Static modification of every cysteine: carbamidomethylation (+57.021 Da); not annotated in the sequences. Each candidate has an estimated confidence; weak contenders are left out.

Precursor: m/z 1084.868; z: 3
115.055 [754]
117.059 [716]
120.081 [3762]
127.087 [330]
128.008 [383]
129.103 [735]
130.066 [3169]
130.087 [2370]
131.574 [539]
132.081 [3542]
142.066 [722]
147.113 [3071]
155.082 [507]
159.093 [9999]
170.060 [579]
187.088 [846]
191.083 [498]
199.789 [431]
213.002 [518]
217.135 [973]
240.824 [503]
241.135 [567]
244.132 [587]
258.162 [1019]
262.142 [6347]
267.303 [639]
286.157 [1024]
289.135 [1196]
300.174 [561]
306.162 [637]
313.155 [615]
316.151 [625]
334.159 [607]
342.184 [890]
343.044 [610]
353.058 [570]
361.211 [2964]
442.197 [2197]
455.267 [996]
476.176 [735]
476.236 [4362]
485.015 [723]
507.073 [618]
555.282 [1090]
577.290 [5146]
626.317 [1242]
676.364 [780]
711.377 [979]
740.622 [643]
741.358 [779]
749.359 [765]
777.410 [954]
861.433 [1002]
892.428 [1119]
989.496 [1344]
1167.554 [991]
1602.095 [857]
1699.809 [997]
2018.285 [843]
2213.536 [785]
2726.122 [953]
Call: YWGPPFLQAPSGAELWVWFQDTVTDVDK (prob. 90%)
Mods: none; Molecular formula: C156H214N34O43; Protein match: GPI-anchor transamidase component PIGT (PIGT, Q969N2); Position in protein: 98-125; Stretches of unproven order: Y1-L7, A9-W18, F19-Q20
Ions assigned: {"y1": 147.113, "y2": 262.142, "y2^2+": 131.574, "y3": 361.211, "y4": 476.236, "y5": 577.290, "y6": 676.364, "y7": 777.410, "y8": 892.428, "y10": 1167.554, "b7": 861.433, "b8": 989.496, "y1-H2O": 129.103, "y1-NH3": 130.087, "y2-H2O": 244.132, "internal GP-CO": 127.087, "internal GP": 155.082, "internal WV-CO": 258.162, "internal WV": 286.157, "internal LW": 300.174, "internal WF-CO": 306.162, "internal DTV": 316.151, "internal WF": 334.159, "internal PPF": 342.184, "internal PSGAE": 442.197, "internal PPFL": 455.267, "internal PSGAEL": 555.282, "immonium F": 120.081, "immonium W": 159.093}

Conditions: Sample organism: Homo sapiens. Enzyme: trypsin. The fragmentation method was HCD.